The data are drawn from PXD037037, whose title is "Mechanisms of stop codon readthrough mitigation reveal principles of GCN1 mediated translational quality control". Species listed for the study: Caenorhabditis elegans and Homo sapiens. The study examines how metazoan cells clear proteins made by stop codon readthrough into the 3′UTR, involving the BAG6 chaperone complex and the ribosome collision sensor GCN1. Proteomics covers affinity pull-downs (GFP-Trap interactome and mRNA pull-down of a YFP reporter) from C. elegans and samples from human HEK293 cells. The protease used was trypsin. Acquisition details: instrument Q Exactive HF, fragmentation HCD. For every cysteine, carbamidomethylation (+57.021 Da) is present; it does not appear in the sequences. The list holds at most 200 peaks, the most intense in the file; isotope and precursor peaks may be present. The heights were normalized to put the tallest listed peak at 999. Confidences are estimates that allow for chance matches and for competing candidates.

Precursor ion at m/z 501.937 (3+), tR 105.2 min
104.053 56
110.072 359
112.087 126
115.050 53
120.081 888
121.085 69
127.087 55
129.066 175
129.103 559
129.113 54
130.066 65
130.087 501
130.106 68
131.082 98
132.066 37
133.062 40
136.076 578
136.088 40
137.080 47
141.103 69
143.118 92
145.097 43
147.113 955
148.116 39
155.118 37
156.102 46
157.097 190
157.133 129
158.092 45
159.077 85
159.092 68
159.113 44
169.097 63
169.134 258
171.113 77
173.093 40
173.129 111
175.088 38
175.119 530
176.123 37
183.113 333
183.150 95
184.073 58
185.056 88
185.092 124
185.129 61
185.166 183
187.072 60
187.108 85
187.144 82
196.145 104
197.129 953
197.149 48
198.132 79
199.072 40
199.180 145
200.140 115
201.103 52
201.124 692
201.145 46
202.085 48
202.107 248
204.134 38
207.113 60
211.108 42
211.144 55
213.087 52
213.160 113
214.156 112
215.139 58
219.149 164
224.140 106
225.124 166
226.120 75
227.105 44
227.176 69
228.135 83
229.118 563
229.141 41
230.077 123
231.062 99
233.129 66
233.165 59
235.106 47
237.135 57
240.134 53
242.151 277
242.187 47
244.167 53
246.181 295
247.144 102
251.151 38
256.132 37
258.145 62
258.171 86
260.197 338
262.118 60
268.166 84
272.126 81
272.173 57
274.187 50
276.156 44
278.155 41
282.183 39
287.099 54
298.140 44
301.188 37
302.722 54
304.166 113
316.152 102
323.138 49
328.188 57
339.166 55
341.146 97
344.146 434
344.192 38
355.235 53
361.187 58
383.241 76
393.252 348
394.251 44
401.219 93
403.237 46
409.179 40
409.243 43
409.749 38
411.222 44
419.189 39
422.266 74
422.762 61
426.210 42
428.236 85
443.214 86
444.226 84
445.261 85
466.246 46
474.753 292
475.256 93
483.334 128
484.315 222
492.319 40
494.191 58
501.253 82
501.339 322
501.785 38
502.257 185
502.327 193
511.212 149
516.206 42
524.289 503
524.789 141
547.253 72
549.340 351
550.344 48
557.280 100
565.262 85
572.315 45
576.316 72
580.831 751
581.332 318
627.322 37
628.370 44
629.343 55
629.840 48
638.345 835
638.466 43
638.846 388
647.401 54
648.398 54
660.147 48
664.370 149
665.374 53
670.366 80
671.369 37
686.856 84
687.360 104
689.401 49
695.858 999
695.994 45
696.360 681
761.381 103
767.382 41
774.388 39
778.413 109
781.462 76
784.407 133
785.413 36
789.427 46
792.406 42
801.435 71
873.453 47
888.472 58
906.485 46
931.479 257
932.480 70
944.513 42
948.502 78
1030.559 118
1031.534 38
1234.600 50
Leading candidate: IDDIVFNLENRR
Est. probability: 0.99
Modifications: none | Share of listed intensity explained: 38% | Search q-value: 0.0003 | Organism: Caenorhabditis elegans | Neutral mass: 1502.789 Da | Order not fixed by the main ion series: N7-E9, N10-R11
Fragment assignments: 175.119 = y1 +R, 445.261 = y3 +NR, 801.435 = y6 +NLE, 401.219 = y6++, 948.502 = y7 +F, 474.753 = y7++, 524.289 = y8++ +V, 580.831 = y9++ +I, 638.345 = y10++ +D, 695.858 = y11++ +D, 229.118 = b2 +ID, 344.146 = b3 +D, 158.092 = y1-NH3, 428.236 = y3-NH3, 557.280 = y4-NH3, 670.366 = y5-NH3, 784.407 = y6-NH3, 931.479 = y7-NH3, 466.246 = y7-NH3++, 572.315 = y9-NH3++, 629.343 = y10-H2O++, 686.856 = y11-H2O++, 211.108 = b2-H2O, 201.124 = a2, 316.152 = a3, 328.188 = int. DIV, 361.187 = int. VFN, 443.214 = int. DDIV, 475.256 = int. DIVF, 112.087 = imm R-NH3, 120.081 = imm F, 129.113 = imm R, 121.085 = imm F iso1, 176.123 = y1 iso1, 524.789 = y8++ iso1, 581.332 = y9++ iso1, 629.840 = y10-H2O++ iso1, 638.846 = y10++ iso1, 671.369 = y5-NH3 iso1, 687.360 = y11-H2O++ iso1, 696.360 = y11++ iso1, 785.413 = y6-NH3 iso1, 932.480 = y7-NH3 iso1